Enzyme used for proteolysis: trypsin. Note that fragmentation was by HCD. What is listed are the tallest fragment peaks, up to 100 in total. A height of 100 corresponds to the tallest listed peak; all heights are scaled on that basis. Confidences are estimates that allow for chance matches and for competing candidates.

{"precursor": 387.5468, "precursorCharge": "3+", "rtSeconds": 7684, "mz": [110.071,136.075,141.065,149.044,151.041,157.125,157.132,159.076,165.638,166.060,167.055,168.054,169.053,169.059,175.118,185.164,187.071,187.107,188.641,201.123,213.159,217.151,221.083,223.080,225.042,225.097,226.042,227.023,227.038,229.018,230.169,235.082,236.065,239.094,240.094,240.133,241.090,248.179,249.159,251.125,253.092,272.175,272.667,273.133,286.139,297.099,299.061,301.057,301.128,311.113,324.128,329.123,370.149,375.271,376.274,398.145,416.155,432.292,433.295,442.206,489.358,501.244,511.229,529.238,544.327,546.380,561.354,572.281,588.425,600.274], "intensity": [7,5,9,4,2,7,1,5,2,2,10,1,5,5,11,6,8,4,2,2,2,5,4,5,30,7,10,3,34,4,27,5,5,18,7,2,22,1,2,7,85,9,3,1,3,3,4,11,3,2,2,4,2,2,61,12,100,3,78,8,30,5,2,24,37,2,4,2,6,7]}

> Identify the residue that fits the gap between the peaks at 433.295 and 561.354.
That is a gap of 128.059, so it matches glutamine (Q) (residue mass 128.059).

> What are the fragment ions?
y1 = 376.274, y1++ = 188.641, y2 = 433.295, y2++ = 217.151, y3 = 561.354, b2 = 253.092, b3 = 416.155, b4 = 529.238, b5 = 600.274, y3-NH3 = 544.327, y3-NH3++ = 272.667, b2-H2O = 235.082, b3-H2O = 398.145, b4-H2O = 511.229, a2 = 225.097, a4 = 501.244, a5 = 572.281, int HY-CO = 273.133, int HY = 301.128, Imm-H = 110.071, Imm-Y = 136.075, tag ion = 230.169

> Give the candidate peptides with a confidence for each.
DHYLAQGK[+229.1629] (very strong)